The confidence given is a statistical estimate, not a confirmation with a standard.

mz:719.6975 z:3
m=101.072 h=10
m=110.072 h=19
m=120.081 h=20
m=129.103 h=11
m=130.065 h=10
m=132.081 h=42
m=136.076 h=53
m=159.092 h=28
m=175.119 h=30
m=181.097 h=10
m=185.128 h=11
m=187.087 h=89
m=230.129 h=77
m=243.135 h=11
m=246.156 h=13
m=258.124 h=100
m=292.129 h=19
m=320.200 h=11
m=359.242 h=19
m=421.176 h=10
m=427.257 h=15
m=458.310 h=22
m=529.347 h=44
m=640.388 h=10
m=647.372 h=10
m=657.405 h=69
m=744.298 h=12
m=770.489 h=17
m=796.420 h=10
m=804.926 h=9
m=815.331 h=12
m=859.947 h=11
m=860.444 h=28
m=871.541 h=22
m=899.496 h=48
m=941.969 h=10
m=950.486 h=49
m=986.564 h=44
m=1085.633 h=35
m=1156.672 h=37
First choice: AWYQEEGHAVDTIQAVLAR, almost certain
Molecular formula: C96H145N27O30
Share of listed intensity explained: 72%
Cleavages seen: 14 of 18
Order taken from the database: A1-W2, Y3-Q4, E5-G7
Interpreted peaks: b2+ at 258.124, a2+ at 230.129, y6+ at 657.405, imm(Y) at 136.076, y17++ at 950.486, y5+ at 529.347, y9+ at 986.564, y11+ at 1156.672, y10+ at 1085.633, y1+ at 175.119, imm(W) at 159.092, y16-NH3++ at 860.444, y8+ at 871.541, y4+ at 458.310, y3+ at 359.242, int(YQ) at 292.129, imm(H) at 110.072, y7+ at 770.489, y2+ at 246.156, y16-H2O++ at 859.947, int(LA) at 185.128, y17-NH3++ at 941.969, imm(Q) at 101.072, y12++ at 647.372, int(YQE) at 421.176, y15++ at 804.926

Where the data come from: The digest was prepared with trypsin. For these measurements the instrument was Q Exactive.